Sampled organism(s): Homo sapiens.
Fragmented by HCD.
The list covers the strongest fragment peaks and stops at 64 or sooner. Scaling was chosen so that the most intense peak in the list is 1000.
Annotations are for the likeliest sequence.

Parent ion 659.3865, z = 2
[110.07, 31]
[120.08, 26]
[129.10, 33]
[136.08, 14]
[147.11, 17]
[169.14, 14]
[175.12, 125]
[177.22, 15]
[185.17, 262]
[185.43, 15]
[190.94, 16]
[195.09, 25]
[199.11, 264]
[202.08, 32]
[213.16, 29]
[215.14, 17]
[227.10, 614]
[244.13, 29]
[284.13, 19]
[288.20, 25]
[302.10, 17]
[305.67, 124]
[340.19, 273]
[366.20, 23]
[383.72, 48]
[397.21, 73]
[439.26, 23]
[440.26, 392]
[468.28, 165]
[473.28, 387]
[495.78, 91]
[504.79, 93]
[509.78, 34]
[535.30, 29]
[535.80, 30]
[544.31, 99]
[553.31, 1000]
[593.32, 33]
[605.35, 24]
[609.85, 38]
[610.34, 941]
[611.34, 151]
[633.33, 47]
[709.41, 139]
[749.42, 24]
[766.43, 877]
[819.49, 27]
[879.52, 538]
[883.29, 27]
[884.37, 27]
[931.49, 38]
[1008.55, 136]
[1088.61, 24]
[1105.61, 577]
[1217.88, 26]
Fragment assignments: 110.07 -> immonium H; 175.12 -> y1; 185.17 -> a2; 195.09 -> int HG; 199.11 -> int PE-28; 213.16 -> b2; 227.10 -> int PE; 288.20 -> y2; 340.19 -> int LPE; 383.72 -> y7(2+); 397.21 -> int PELG; 439.26 -> b4; 440.26 -> y8(2+); 473.28 -> y4; 495.78 -> y9-18(2+); 504.79 -> y9(2+); 544.31 -> y10-18(2+); 553.31 -> y10(2+); 593.32 -> y5-17; 609.85 -> y11(2+); 610.34 -> y5; 633.33 -> int PELGVH; 709.41 -> y6; 766.43 -> y7; 879.52 -> y8; 1008.55 -> y9; 1105.61 -> y10
Assignment: VLPELGVHGQLR
P(correct): 99%
Modifications: none; Chemical formula: C59H100N18O16; Explained intensity: 87%; Bond coverage: 10 of 11; From protein: Adenylyltransferase and sulfurtransferase MOCS3 (MOCS3, O95396); Residues: 68-79; Order not fixed by the main ion series: G9-Q10